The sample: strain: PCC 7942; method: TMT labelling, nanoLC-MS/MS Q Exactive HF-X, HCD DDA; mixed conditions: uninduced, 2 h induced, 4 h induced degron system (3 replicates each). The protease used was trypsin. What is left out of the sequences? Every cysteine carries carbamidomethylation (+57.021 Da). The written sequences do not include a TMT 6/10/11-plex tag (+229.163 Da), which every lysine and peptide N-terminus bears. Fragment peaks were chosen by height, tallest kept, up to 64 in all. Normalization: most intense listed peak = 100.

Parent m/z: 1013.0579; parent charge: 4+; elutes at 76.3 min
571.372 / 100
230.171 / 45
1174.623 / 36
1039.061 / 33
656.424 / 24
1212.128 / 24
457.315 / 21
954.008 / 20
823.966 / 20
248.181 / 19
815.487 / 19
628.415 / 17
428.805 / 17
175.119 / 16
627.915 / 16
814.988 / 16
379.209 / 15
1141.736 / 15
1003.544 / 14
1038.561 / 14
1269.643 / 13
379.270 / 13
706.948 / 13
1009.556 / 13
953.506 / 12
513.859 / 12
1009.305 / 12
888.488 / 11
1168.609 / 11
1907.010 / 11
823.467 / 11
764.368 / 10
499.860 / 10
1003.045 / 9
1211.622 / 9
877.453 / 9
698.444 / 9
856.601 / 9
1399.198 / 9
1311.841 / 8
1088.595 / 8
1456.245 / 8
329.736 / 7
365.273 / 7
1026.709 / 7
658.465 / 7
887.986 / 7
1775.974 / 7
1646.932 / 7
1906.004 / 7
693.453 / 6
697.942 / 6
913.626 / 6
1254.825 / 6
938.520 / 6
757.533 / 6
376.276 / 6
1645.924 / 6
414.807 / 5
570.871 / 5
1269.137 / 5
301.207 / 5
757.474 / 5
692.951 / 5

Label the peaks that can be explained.
175.119 -> y1; 379.209 -> y3; 764.368 -> y7; 877.453 -> y8; 1174.623 -> y11; 1645.924 -> y14; 823.467 -> y14(2+); 887.986 -> y15(2+); 1906.004 -> y16; 953.506 -> y16(2+); 1003.045 -> y17(2+); 1038.561 -> y18(2+); 1211.622 -> y21(2+); 301.207 -> b1; 658.465 -> b2; 329.736 -> b2(2+); 757.533 -> b3; 379.270 -> b3(2+); 856.601 -> b4; 428.805 -> b4(2+); 913.626 -> b5; 457.315 -> b5(2+); 1026.709 -> b6; 513.859 -> b6(2+); 1141.736 -> b7; 571.372 -> b7(2+); 1254.825 -> b8; 627.915 -> b8(2+); 1311.841 -> b9; 656.424 -> b9(2+); 706.948 -> b10(2+); 757.474 -> b11(2+); 697.942 -> b10-H2O(2+); 230.171 -> tag ion; 628.415 -> b8(2+) 13C; 698.444 -> b10-H2O(2+) 13C; 823.966 -> y14(2+) 13C; 888.488 -> y15(2+) 13C; 954.008 -> y16(2+) 13C; 1003.544 -> y17(2+) 13C; 1039.061 -> y18(2+) 13C; 1212.128 -> y21(2+) 13C; 1646.932 -> y14 13C; 1907.010 -> y16 13C

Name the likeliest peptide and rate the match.
AKVVGIDLGTTNSCVAVMEGGKPTVIANAEGFR
Conf.: almost certain